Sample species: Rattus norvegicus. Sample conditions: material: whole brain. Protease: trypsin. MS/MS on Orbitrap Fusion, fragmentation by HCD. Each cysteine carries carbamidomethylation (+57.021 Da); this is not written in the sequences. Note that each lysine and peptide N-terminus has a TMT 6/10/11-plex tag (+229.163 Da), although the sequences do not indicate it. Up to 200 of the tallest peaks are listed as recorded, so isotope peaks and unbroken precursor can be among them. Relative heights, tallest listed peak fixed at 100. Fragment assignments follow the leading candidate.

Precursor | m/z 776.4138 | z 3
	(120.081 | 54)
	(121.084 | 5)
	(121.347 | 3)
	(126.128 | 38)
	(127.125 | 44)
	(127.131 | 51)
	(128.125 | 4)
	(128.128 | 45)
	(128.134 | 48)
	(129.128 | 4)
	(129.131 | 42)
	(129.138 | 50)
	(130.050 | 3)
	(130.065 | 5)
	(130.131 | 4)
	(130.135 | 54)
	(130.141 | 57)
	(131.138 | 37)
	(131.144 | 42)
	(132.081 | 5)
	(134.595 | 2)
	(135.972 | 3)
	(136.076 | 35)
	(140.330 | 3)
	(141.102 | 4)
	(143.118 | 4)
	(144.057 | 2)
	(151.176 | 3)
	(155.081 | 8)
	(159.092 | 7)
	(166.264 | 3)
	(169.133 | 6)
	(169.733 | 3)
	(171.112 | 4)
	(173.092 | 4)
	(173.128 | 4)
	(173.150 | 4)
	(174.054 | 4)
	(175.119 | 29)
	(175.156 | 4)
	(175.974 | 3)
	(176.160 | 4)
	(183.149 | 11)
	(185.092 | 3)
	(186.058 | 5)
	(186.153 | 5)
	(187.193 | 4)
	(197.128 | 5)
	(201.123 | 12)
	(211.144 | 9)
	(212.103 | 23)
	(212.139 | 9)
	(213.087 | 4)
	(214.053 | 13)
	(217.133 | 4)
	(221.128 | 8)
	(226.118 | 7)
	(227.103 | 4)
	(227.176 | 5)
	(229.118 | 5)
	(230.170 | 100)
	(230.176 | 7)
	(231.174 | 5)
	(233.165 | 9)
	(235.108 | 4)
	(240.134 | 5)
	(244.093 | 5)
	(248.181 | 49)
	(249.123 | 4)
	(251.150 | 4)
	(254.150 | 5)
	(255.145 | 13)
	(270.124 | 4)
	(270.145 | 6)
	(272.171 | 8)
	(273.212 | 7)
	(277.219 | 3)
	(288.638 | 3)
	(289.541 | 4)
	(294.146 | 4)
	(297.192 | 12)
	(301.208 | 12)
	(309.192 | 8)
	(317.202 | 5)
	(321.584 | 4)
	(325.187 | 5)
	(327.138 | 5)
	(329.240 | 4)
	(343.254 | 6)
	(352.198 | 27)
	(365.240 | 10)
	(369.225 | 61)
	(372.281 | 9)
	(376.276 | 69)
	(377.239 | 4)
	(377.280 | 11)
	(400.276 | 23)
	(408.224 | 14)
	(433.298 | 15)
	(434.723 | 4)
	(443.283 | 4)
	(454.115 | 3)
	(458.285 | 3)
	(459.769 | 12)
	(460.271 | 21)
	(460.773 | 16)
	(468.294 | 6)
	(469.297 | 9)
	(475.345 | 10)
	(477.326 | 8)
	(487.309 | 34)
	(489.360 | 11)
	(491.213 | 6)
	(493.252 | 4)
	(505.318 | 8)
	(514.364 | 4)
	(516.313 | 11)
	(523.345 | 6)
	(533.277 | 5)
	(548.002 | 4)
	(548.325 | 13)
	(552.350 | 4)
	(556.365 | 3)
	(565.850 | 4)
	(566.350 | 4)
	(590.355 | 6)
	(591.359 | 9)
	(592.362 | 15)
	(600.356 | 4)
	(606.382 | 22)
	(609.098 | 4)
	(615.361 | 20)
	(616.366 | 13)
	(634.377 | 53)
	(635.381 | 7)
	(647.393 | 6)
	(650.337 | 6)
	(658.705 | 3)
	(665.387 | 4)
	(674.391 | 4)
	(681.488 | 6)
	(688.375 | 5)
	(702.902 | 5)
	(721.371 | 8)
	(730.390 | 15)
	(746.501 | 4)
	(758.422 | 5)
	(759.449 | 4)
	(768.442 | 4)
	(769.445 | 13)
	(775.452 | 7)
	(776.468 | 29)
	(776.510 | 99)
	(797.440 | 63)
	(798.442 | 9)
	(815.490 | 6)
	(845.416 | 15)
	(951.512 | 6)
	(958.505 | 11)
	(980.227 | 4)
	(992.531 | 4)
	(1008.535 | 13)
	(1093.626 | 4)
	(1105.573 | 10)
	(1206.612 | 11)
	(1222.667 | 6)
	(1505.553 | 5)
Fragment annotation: 120.081 = immonium F; 121.084 = immonium F M+1; 126.128 = reporter; 127.125 = reporter; 127.131 = reporter; 128.125 = reporter; 128.128 = reporter; 128.134 = reporter; 129.128 = reporter; 129.131 = reporter; 129.138 = reporter; 130.131 = reporter; 130.135 = reporter; 130.141 = reporter; 131.138 = reporter; 131.144 = reporter; 136.076 = immonium Y; 143.118 = internal GL-CO; 155.081 = internal PG; 169.133 = internal VP-CO; 171.112 = internal GL; 175.119 = y1; 197.128 = internal VP; 201.123 = internal LD-CO; 212.103 = internal PGG; 221.128 = internal TF-CO; 229.118 = internal LD; 230.170 = intact tag; 231.174 = intact tag M+1; 235.108 = internal SF; 249.123 = internal TF; 255.145 = y2-NH3; 272.171 = y2; 273.212 = a1; 301.208 = b1; 325.187 = internal PGGL; 352.198 = y3-NH3; 369.225 = y3; 372.281 = a2; 400.276 = b2; 468.294 = y4; 469.297 = b3-H2O; 487.309 = b3; 491.213 = internal FLDD; 606.382 = a4; 615.361 = y5; 616.366 = y5 M+1; 634.377 = b4; 635.381 = b4 M+1; 730.390 = y6; 769.445 = a5; 797.440 = b5; 798.442 = b5 M+1; 845.416 = y7; 951.512 = b7; 958.505 = y8; 1008.535 = b8; 1105.573 = y9; 1206.612 = y10; 1222.667 = b10
Candidate: AVSFYPGGLTFLDDFVPPR 99%
Modifications: only the fixed ones
Formula: C109[13C]4H164N23[15N]O29
Theoretical neutral mass: 2326.2201 Da
Intensity explained: 61%
Neutral mass: 2326.220 Da
Order not fixed by the main ion series: P6-G7